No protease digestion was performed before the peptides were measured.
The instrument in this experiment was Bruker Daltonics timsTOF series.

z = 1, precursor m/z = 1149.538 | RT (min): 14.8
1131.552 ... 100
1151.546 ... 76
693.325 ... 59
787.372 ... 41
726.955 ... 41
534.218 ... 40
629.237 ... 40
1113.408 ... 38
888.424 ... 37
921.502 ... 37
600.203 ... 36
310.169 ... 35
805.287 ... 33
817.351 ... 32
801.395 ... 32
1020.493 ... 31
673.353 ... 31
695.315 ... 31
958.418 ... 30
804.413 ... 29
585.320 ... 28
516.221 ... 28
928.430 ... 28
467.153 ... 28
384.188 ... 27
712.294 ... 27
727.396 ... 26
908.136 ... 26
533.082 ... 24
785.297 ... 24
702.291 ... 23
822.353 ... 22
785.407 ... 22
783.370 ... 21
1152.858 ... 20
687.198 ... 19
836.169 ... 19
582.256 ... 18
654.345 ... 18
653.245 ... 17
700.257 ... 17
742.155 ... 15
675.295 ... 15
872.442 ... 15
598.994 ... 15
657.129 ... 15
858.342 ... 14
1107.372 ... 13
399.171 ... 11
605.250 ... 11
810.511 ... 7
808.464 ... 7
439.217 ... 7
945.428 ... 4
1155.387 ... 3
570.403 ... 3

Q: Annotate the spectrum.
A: 585.320 (b5), 654.345 (b6-H2O), 675.295 (y6-H2O), 693.325 (y6), 783.370 (b7-H2O), 801.395 (b7), 822.353 (y7), 888.424 (b8), 928.430 (b9-NH3), 1020.493 (y9)

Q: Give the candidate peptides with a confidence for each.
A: EVVEKSESGW, confident